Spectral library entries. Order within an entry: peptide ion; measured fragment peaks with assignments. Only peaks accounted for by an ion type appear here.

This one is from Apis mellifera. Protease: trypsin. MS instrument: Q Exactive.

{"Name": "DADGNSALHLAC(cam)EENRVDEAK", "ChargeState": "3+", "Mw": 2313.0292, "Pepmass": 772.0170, "MZ": [110.071,129.102,130.086,147.113,159.076,187.071,201.123,218.150,842.409,1249.544,1320.570,1433.644,1570.718,1841.874,2012.919], "h": [365,563,271,424,811,448,634,326,490,195,770,321,999,413,530], "ann": ["imm. H","y1-H2O+","y1-NH3+","y1+","a2+","b2+","y2-NH3+","y2+","y14++","y10+","y11+","y12+","y13+","y16+","y18+"]}
Chance of being right: 99%

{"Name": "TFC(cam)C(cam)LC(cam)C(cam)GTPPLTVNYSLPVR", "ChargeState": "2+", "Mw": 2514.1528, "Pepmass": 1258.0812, "MZ": [133.043,175.118,221.130,274.122,321.068,371.239,434.151,484.323,569.182,571.355,678.390,734.415,848.462,947.526,1048.576,1355.764,1513.823,1673.851], "h": [38,21,11,11,41,97,26,13,11,45,14,15,99,23,63,999,106,27], "ann": ["imm. C(cam)","y1+","a2+","int(C(cam)L)","int(C(cam)C(cam))","y3+","int(C(cam)C(cam)L)","y4+","b4+","y5+","y12++","y6+","y7+","y8+","y9+","y12+","y14+","y15+"]}
Chance of being right: 99%

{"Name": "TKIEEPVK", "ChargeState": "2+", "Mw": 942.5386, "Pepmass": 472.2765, "MZ": [129.103,130.087,147.113,169.134,197.129,209.091,212.140,213.123,215.138,227.103,230.150,243.133,246.181,259.092,325.224,343.234,356.144,371.229,372.176,399.226,413.239,454.270,469.228,500.274,583.311,601.320,680.368,696.391,714.403,797.443,842.500,943.541], "h": [999,137,237,74,110,12,40,25,32,13,130,55,54,13,61,466,11,31,46,12,36,163,12,14,84,214,13,31,661,16,69,396], "ann": ["y1-H2O+","y1-NH3+","y1+","int(PV-CO)","int(PV)","int(EP-H2O)","b2-H2O+","b2-NH3+","int(IE-CO)","int(EP)","b2+","int(IE)","y2+","int(EE)","b3-H2O+","b3+","int(EEP)","int(KIE)","int(IEE)","b7++","y7-NH3++","b4-H2O+","int(IEEP)","int(KIEE)","b5-H2O+","b5+","b6-H2O+","y6-H2O+","y6+","b7+","y7+","precursor+"]}
Chance of being right: 99%

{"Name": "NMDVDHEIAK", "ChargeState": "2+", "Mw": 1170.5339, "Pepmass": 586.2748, "MZ": [110.072,129.102,130.086,147.113,200.140,218.096,218.150,229.065,246.091,331.234,361.117,380.190,382.135,460.280,481.203,495.222,597.330,712.369,811.433,908.441,926.455,1039.496], "h": [624,912,439,570,217,449,330,188,344,168,218,125,346,173,246,169,368,322,319,148,999,171], "ann": ["imm. H","y1-H2O+","y1-NH3+","y1+","y2-H2O+","a2+","y2+","b2-NH3+","b2+","y3+","b3+","int(HEI)","int(DHE)","y4+","int(VDHE)","int(DHEI)","y5+","y6+","y7+","y8-H2O+","y8+","y9-H2O+"]}
Chance of being right: 99%